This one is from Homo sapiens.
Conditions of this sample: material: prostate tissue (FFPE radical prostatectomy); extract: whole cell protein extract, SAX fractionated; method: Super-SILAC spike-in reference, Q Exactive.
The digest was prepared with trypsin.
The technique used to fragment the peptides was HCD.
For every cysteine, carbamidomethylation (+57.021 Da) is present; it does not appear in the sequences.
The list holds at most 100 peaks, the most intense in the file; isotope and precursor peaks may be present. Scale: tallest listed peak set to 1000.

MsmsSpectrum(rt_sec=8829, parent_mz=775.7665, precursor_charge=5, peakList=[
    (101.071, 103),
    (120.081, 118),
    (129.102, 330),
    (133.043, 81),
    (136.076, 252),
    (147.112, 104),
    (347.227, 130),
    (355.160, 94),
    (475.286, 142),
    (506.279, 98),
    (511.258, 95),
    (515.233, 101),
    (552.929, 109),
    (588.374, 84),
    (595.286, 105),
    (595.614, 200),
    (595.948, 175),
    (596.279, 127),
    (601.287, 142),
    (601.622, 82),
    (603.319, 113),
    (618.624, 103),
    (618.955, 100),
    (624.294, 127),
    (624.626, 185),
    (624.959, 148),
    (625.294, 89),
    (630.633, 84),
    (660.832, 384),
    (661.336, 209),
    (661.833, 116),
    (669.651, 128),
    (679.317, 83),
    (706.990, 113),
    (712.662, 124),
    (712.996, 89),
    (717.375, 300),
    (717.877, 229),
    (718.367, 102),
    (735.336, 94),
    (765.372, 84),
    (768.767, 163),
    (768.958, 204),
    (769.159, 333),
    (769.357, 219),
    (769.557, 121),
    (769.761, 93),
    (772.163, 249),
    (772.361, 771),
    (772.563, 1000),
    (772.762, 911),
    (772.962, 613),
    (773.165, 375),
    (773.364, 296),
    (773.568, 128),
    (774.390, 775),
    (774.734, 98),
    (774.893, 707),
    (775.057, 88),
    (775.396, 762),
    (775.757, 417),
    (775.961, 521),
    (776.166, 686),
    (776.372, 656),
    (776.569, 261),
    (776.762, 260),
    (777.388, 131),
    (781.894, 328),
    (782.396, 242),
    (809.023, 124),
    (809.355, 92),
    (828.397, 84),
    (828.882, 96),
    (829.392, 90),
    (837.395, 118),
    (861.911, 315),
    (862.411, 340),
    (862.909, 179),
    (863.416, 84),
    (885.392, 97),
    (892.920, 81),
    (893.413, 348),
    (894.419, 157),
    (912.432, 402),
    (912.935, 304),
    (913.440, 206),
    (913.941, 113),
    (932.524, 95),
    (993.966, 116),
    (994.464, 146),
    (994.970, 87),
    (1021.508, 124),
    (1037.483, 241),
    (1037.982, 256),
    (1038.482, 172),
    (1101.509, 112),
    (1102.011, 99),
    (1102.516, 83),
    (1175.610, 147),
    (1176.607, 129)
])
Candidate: QAKQEMMEYRHQIQSYTCEIDALKGTNDSLMR
Confidence in the match: confident
Alternatives: none
Modifications: only the fixed ones; Molecular formula: C161H260N48O55S4; Precursor neutral mass: 3873.796 Da; Order not shown by the fragments: Q1-I13, A22-L23, G25-D28, S29-R32
Matched peaks:
a1 101.071
immonium C(cam) 133.043
immonium Y 136.076
y4 506.279
y9²⁺ 511.258
b14³⁺ 601.287
b14³⁺ isotope 601.622
y11²⁺ 603.319
y12²⁺ 660.832
y12²⁺ isotope 661.336
y12²⁺ 2nd isotope 661.833
y13²⁺ 717.375
y13²⁺ isotope 717.877
p-H2O⁵⁺ 772.163
p-H2O⁵⁺ isotope 772.361
p-H2O⁵⁺ 2nd isotope 772.563
p-H2O⁵⁺ 3rd isotope 772.762
y14²⁺ 781.894
y14²⁺ isotope 782.396
b13-H2O²⁺ 828.397
b13-NH3²⁺ 828.882
b13²⁺ 837.395
y15²⁺ 861.911
y15²⁺ isotope 862.411
y15²⁺ 2nd isotope 862.909
y15²⁺ 3rd isotope 863.416
b14-NH3²⁺ 892.920
y8 893.413
y8 isotope 894.419
y16²⁺ 912.432
y16²⁺ isotope 912.935
y16²⁺ 2nd isotope 913.440
y16²⁺ 3rd isotope 913.941
y17²⁺ 993.966
y17²⁺ isotope 994.464
y17²⁺ 2nd isotope 994.970
y9 1021.508
y18²⁺ 1037.483
y18²⁺ isotope 1037.982
y18²⁺ 2nd isotope 1038.482
y19²⁺ 1101.509
y19²⁺ isotope 1102.011
y19²⁺ 2nd isotope 1102.516